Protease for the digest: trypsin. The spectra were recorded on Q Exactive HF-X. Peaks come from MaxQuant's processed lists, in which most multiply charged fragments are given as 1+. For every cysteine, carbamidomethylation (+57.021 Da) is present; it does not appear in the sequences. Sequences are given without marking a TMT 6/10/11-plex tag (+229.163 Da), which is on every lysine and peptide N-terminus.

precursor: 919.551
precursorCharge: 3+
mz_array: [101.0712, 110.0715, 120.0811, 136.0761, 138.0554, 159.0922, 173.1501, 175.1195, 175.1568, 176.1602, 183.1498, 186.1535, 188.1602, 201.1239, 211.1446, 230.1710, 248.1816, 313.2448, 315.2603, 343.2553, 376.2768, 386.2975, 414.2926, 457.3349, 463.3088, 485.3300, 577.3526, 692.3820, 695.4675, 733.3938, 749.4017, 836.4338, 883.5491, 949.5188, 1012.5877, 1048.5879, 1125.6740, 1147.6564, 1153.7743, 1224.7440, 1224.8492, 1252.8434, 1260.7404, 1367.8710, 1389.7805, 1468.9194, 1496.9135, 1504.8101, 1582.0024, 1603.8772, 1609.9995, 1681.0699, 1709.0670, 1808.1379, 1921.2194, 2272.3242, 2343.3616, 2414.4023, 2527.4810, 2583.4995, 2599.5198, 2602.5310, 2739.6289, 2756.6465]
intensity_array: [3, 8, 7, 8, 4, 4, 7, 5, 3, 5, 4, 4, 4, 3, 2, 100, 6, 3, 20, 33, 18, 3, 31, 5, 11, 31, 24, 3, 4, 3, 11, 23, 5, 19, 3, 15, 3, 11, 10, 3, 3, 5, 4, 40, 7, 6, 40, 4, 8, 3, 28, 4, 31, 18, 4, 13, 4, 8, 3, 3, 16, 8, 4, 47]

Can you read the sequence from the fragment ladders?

The neutral mass is 2755.631 Da for the 3+ precursor at m/z 919.551.

In the y series, reading runs from the C-terminus and begins at water plus a proton (19.018):
y1 376.2768: +357.2590 = K(+229.16)
y2 463.3088: +87.0320 = S
y3 577.3526: +114.0438 = N
y4 692.3820: +115.0294 = D
y5 749.4017: +57.0197 = G
y6 836.4338: +87.0321 = S
y7 949.5188: +113.0850 = L/I
y8 1048.5879: +99.0691 = V
y9 1147.6564: +99.0685 = V
y10 1260.7404: +113.0840 = L/I
y11 1389.7805: +129.0401 = E
y12 1504.8101: +115.0296 = D
y13 1603.8772: +99.0671 = V
y? 2272.3242: +668.4470 = a gap of unknown composition
y? 2343.3616: +71.0374 = A
y? 2414.4023: +71.0407 = A
Step from the last y ion to MH+: 342.24 = L/I with the terminal +229.16

b fragments, read from the N-terminus, starting with one proton (1.007):
b1 343.2553: +342.2480 = L/I with the terminal +229.16
b2 414.2926: +71.0373 = A
b3 485.3300: +71.0374 = A
b5 695.4675: +210.1375 = a gap that could be L/I + P
b7 1153.7743: +458.3068 = a gap that could be K(+229.16) + T
b8 1252.8434: +99.0691 = V
b9 1367.8710: +115.0276 = D
b10 1496.9135: +129.0425 = E
b11 1609.9995: +113.0860 = L/I
b12 1709.0670: +99.0675 = V
b13 1808.1379: +99.0709 = V
b14 1921.2194: +113.0815 = L/I

From these steps alone: LAA[210.1375][458.3068]VDELVVLSGDNSK. Read L as L or I.

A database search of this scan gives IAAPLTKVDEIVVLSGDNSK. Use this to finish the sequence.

210.1375: PL, 210.137 by calculation
458.3068: TK[TMT6plex], 458.306 by calculation
Its calculated mass is 2755.630 Da, and the precursor gives 2755.631.

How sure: 99%
Ion assignments: 183.1498 int. PL-CO; 201.1239 int. LS; 211.1446 int. PL; 230.1710 intact tag; 315.2603 a1; 343.2553 b1; 376.2768 y1; 386.2975 a2; 414.2926 b2; 457.3349 a3; 463.3088 y2; 485.3300 b3; 577.3526 y3; 692.3820 y4; 695.4675 b5; 749.4017 y5; 836.4338 y6; 883.5491 int. PLTKVD; 949.5188 y7; 1048.5879 y8; 1147.6564 y9; 1153.7743 b7; 1224.8492 a8; 1252.8434 b8; 1260.7404 y10; 1367.8710 b9; 1389.7805 y11; 1468.9194 a10; 1496.9135 b10; 1504.8101 y12; 1582.0024 a11; 1603.8772 y13; 1609.9995 b11; 1681.0699 a12; 1709.0670 b12; 1808.1379 b13; 1921.2194 b14; 2272.3242 y17; 2343.3616 y18; 2414.4023 y19; 2756.6465 precursor